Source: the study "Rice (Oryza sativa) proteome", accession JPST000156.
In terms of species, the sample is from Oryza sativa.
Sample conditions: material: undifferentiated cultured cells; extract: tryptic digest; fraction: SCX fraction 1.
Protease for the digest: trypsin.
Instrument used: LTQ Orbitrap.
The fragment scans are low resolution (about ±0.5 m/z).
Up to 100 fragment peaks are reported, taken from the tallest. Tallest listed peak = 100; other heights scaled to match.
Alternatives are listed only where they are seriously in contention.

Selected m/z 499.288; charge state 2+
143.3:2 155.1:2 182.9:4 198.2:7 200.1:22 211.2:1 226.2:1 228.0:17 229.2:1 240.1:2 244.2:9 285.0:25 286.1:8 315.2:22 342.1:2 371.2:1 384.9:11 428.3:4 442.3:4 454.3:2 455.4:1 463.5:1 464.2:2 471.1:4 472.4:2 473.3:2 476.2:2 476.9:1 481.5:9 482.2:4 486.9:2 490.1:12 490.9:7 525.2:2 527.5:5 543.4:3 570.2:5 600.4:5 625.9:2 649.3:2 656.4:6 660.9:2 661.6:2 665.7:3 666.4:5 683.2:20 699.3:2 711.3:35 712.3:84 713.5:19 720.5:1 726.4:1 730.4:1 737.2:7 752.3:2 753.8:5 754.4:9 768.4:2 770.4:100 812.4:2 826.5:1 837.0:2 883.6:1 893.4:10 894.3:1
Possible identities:
1. NINEVIAPK, 99%
PTMs: none
Formula: C44H76N12O14
Intensity explained: 46%
Bond coverage: 7 of 8
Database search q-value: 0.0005
Order taken from the database: P8-K9
Fragment assignments:
a2: 200.1
b2: 228.0
y2: 244.2
y3: 315.2
b3: 342.1
y4: 428.3
y8²⁺: 442.3
b4: 471.1
p-H2O²⁺: 490.1
y5: 527.5
b5: 570.2
y6: 656.4
b6-NH3: 666.4
b6: 683.2
b7-NH3: 737.2
b7: 754.4
y7: 770.4